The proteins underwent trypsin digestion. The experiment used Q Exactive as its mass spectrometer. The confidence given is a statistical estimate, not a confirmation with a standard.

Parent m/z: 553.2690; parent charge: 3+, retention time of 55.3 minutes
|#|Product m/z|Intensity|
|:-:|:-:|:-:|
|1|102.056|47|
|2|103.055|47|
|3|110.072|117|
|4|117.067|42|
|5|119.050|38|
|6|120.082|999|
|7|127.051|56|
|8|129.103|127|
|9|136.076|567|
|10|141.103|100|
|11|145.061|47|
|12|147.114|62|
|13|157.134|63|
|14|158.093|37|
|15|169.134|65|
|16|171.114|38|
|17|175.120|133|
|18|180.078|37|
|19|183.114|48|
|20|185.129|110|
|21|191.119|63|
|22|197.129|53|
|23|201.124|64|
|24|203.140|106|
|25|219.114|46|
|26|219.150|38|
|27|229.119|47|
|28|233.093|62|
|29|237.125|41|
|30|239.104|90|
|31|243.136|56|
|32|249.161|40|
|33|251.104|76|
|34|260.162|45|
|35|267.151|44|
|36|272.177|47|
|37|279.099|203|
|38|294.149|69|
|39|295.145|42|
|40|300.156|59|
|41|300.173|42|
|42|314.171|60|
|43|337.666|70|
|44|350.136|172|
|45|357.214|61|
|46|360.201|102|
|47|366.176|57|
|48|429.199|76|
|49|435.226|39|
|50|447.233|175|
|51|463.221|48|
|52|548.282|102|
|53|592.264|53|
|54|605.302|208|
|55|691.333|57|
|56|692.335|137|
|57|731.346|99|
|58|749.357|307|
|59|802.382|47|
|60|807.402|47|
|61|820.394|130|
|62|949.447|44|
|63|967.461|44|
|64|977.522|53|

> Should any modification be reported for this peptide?
Nope.

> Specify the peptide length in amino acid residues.
16 amino acid residues.

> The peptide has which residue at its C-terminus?
R, that is, arginine.

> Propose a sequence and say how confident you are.
YDALEVFAGSGTSGQR
Posterior probability: 0.99
Could also be: none

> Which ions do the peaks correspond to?
E immonium (102.056), internal-GS-CO (117.067), F immonium (120.082), internal-GS-H2O (127.051), Y immonium (136.076), internal-GS (145.061), internal-AL-CO (157.134), y1-NH3 (158.093), y1 (175.120), internal-AL (185.129), internal-FA-CO (191.119), internal-EV-CO (201.124), internal-FA (219.114), internal-EV (229.119), internal-LE (243.136), a2 (251.104), b2 (279.099), y6-H2O^2 (294.149), internal-DAL (300.156), internal-ALE (314.171), y7-H2O^2 (337.666), b3 (350.136), y3 (360.201), y8-H2O^2 (366.176), internal-DALE (429.199), a4 (435.226), y4 (447.233), b4 (463.221), y5 (548.282), b5 (592.264), y6 (605.302), b6 (691.333), y7 (692.335), y8-H2O (731.346), y8 (749.357), y9-H2O (802.382), y9 (820.394), y10-H2O (949.447), y10 (967.461)